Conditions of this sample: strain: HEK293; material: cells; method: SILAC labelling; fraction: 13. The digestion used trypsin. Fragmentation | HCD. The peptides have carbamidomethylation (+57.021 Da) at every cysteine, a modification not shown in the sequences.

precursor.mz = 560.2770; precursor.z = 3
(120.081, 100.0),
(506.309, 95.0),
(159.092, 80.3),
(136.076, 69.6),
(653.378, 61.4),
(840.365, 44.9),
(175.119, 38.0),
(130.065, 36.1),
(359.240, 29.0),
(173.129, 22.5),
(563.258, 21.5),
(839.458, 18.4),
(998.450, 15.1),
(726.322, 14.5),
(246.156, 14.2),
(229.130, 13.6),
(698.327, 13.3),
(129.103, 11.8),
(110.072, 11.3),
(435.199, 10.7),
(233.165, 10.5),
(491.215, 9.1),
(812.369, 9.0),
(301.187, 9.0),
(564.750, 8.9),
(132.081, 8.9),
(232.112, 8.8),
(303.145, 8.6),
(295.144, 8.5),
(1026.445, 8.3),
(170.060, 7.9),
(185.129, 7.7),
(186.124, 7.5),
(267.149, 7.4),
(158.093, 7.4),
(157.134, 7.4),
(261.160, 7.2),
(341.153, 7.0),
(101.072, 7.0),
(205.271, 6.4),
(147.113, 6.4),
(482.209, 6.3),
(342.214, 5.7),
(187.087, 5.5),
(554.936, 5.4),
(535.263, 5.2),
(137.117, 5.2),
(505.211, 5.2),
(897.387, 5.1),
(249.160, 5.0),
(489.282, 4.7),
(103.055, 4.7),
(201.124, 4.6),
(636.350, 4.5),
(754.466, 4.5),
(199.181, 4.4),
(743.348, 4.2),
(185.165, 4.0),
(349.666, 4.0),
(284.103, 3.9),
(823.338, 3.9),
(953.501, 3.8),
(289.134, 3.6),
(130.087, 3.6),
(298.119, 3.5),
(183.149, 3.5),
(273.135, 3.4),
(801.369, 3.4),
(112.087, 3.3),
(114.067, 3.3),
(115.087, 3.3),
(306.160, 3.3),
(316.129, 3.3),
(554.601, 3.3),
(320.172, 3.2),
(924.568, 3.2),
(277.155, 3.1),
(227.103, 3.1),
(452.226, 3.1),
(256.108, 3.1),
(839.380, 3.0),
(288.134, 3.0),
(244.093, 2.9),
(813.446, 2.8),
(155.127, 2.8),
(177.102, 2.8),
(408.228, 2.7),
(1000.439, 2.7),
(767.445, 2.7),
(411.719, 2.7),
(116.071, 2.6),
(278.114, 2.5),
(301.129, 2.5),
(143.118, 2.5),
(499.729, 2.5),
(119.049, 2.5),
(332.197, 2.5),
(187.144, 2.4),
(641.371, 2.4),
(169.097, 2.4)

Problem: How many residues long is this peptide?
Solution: Peptide length = 12 residues.

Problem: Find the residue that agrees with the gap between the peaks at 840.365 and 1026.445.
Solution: A gap of 186.080 fits tryptophan (W), residue mass 186.079.

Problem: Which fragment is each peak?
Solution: immonium Q (101.072); immonium R-NH3 (112.087); immonium F (120.081); immonium Y (136.076); LA-CO internal (157.134); y1-NH3 (158.093); immonium W (159.092); y1 (175.119); LA internal (185.129); y2-NH3 (229.130); FL-CO internal (233.165); DQ internal (244.093); y2 (246.156); FL internal (261.160); FF-CO internal (267.149); NW-CO internal (273.135); YN internal (278.114); FF internal (295.144); NW internal (301.129); b2-NH3 (303.145); b2 (320.172); FLA internal (332.197); y3-NH3 (342.214); y3 (359.240); FFL internal (408.228); y6-NH3^2+ (411.719); b3 (435.199); y4-NH3 (489.282); b7-NH3^2+ (505.211); y4 (506.309); a4 (535.263); prec-NH3^3+ (554.601); prec-NH3^3+ 13C (554.936); b4 (563.258); y5-NH3 (636.350); y5 (653.378); a5 (698.327); b5 (726.322); a6 (812.369); b6-NH3 (823.338); y6 (839.458); b6 (840.365); y7 (953.501); a7 (998.450); b7 (1026.445)

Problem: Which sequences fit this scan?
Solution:
1) YRDQYNWFFLAR (0.99)

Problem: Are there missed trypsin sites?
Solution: After R2; 1 in total.